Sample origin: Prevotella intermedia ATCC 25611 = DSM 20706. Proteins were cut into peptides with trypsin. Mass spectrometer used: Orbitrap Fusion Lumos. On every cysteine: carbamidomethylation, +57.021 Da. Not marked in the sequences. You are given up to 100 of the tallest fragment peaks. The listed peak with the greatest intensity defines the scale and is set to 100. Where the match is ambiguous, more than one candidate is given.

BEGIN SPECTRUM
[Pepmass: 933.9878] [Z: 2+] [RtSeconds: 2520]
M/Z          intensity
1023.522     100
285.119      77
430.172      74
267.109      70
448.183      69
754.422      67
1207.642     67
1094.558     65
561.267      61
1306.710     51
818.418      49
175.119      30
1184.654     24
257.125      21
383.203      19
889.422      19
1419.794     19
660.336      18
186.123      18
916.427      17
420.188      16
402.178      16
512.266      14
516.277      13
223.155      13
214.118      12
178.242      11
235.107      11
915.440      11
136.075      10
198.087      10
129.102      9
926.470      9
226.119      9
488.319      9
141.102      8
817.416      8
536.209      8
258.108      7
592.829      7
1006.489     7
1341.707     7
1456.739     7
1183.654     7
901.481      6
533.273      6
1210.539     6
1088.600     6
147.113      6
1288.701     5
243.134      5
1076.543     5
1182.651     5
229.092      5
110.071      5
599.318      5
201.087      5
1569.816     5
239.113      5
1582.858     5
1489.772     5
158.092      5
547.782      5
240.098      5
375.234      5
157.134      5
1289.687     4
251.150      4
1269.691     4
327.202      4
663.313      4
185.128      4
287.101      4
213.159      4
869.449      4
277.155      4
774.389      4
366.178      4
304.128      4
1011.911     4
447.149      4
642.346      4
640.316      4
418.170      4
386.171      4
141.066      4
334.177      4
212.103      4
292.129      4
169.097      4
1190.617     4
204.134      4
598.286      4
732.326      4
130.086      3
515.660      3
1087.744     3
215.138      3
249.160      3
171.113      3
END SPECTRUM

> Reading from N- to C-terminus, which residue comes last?
R, that is, arginine.

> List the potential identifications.
#1 [Delta:H(2)C(2)]-NGSYIVIAPGDHELTVR: strong

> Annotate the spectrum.
1023.522 y9, 285.119 b3, 430.172 b4-H2O, 267.109 b3-H2O, 448.183 b4, 754.422 y6, 1207.642 y11, 1094.558 y10, 561.267 b5, 1306.710 y12, 175.119 y1, 257.125 a3, 1419.794 y13, 660.336 b6, 420.188 a4, 512.266 y9++, 136.075 immonium Y, 198.087 b2, 926.470 y8, 226.119 internal APG, 488.319 y4, 141.102 internal AP-CO, 536.209 internal PGDHE, 1006.489 y9-NH3, 533.273 a5, 1288.701 y12-H2O, 243.134 internal EL, 1076.543 y10-H2O, 110.071 immonium H, 1582.858 y14, 158.092 y1-NH3, 547.782 y10++, 375.234 y3, 157.134 internal IA-CO, 1289.687 y12-NH3, 185.128 internal IA, 213.159 internal IV, 869.449 y7, 277.155 internal YI, 141.066 b1, 169.097 internal AP, 1190.617 y11-NH3, 215.138 internal LT, 249.160 internal YI-CO

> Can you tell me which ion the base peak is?
The ion y9 accounts for m/z 1023.522: the last 9 residues (PGDHELTVR), charge 1+.

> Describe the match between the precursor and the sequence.
The error is -1.3 ppm, given a calculated m/z of 933.9891.

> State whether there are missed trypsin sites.
Missed cleavages: none.

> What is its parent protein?
Fimbrillin family protein (CTM59_01955, A0A2M8TLU9), residues 246 to 262.